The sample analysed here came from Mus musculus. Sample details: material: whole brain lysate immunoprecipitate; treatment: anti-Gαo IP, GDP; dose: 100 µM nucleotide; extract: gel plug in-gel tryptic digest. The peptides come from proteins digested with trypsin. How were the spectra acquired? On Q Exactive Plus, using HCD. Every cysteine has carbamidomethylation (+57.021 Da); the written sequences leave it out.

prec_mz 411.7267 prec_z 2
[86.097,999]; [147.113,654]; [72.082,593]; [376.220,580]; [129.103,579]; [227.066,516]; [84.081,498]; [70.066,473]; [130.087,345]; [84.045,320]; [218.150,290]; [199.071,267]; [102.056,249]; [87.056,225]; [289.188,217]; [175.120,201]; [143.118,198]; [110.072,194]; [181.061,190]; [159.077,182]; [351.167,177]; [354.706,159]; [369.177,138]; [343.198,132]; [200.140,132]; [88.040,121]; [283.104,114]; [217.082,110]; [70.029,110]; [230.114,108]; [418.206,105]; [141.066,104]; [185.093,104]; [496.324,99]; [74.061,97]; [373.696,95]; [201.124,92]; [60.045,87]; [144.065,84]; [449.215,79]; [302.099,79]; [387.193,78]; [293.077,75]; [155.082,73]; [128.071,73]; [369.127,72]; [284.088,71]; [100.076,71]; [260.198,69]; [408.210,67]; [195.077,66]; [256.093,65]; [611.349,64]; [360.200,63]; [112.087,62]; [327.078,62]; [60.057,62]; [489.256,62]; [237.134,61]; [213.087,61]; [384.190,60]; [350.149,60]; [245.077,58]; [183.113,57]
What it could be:
  NPDHVLK (prob. 98%)
Elemental formula: C36H59N11O11
Share of listed intensity explained: 45%
Species: Mus musculus
Residues whose order the peaks leave open: H4-V5
Marked peaks:
[86.097,999] imm. L/I; [147.113,654] y1; [72.082,593] imm. V; [376.220,580] unassigned; [129.103,579] y1-H2O; [227.066,516] unassigned; [84.081,498] imm. K-NH3; [70.066,473] imm. P; [130.087,345] y1-NH3; [84.045,320] unassigned; [218.150,290] unassigned; [199.071,267] unassigned; [102.056,249] unassigned; [87.056,225] a1; [289.188,217] unassigned; [175.120,201] unassigned; [143.118,198] unassigned; [110.072,194] imm. H; [181.061,190] unassigned; [159.077,182] unassigned; [351.167,177] unassigned; [354.706,159] y6++; [369.177,138] unassigned; [343.198,132] unassigned; [200.140,132] unassigned; [88.040,121] imm. D; [283.104,114] unassigned; [217.082,110] unassigned; [70.029,110] unassigned; [230.114,108] unassigned; [418.206,105] unassigned; [141.066,104] unassigned; [185.093,104] unassigned; [496.324,99] y4; [74.061,97] unassigned; [373.696,95] unassigned; [201.124,92] unassigned; [60.045,87] unassigned; [144.065,84] unassigned; [449.215,79] internal PDHV; [302.099,79] unassigned; [387.193,78] unassigned; [293.077,75] unassigned; [155.082,73] unassigned; [128.071,73] unassigned; [369.127,72] unassigned; [284.088,71] unassigned; [100.076,71] unassigned; [260.198,69] y2; [408.210,67] unassigned; [195.077,66] b2-NH3; [256.093,65] unassigned; [611.349,64] y5; [360.200,63] unassigned; [112.087,62] unassigned; [327.078,62] unassigned; [60.057,62] unassigned; [489.256,62] unassigned; [237.134,61] unassigned; [213.087,61] unassigned; [384.190,60] unassigned; [350.149,60] internal PDH; [245.077,58] unassigned; [183.113,57] unassigned